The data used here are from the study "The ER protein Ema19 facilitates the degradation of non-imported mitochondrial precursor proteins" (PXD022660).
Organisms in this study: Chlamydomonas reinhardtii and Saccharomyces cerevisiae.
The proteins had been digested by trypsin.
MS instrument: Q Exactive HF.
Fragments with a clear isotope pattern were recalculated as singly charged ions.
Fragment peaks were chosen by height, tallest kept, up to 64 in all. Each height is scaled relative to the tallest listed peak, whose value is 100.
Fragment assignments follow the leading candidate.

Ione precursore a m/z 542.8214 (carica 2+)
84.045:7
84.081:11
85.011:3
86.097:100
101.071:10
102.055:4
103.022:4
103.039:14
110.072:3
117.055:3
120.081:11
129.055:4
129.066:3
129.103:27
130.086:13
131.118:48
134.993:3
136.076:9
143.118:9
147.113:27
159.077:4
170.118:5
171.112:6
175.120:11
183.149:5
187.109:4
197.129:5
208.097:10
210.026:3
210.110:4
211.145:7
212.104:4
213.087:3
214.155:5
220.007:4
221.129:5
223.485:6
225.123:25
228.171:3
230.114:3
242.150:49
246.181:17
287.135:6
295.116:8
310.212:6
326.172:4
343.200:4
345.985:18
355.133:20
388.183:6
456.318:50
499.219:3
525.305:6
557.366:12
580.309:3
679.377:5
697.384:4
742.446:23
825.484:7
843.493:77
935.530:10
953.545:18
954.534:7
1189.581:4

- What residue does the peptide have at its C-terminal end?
  Lysine, written K.

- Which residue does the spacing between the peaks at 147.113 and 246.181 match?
  The gap equals 99.068 and corresponds to valine (V), which has a residue mass of 99.068.

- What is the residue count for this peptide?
  The peptide is 10 residues long.

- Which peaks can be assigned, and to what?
  147.11  y1
246.18  y2
456.32  y4
557.37  y5
742.45  y7
843.49  y8
242.15  b2
343.20  b3
129.10  y1-18
130.09  y1-17
228.17  y2-18
825.48  y8-18
953.55  y9-18
954.53  y9-17
225.12  b2-17
326.17  b3-17
214.16  a2
159.08  int(TG)
183.15  int(PI-28)
211.15  int(PI)
212.10  int(QT-18)
230.11  int(QT)
287.14  int(QTG)
310.21  int(PIV)
388.18  int(TGQT)
84.05  imm Q-17
84.08  imm K-17
86.10  imm L/I
101.07  imm Q

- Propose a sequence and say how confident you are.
  LQTGQTPIVK [secure, 99%]

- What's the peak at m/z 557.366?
  The annotation at m/z 557.366 is y5, which stands for the last 5 residues (TPIVK), charge 1+.